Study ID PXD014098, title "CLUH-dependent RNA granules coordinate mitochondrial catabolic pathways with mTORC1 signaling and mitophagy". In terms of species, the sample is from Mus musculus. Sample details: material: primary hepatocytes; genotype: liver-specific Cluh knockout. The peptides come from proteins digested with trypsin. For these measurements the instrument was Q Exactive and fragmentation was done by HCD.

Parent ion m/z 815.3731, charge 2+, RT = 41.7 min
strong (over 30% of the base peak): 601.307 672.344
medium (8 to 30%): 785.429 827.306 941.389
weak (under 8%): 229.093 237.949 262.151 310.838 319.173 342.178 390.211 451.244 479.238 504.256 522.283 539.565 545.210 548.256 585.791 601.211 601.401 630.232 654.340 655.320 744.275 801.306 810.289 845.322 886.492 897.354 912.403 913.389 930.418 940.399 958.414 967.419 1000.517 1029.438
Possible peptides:
  NNIHC(triox)NTIAPNAGSR [90%]
Modified residues: trioxidation on C5; Formula: C63H104N24O25S; Calculated mass: 1628.7325 Da; Precursor error: -0.5 ppm; Explained intensity: 89%; Bond coverage: 12 of 14; Organism: Mus musculus; Precursor neutral mass: 1628.732 Da
Fragment annotation:
mz,ion
262.151,y2
319.173,y3
390.211,y4
504.256,y5
601.307,y6
672.344,y7
785.429,y8
1000.517,y10
229.093,b2
342.178,b3
479.238,b4
630.232,b5
744.275,b6
845.322,b7
958.414,b8
1029.438,b9
654.340,y7-H2O
655.320,y7-NH3
827.306,b7-H2O
940.399,b8-H2O
941.389,b8-NH3
451.244,a4
930.418,a8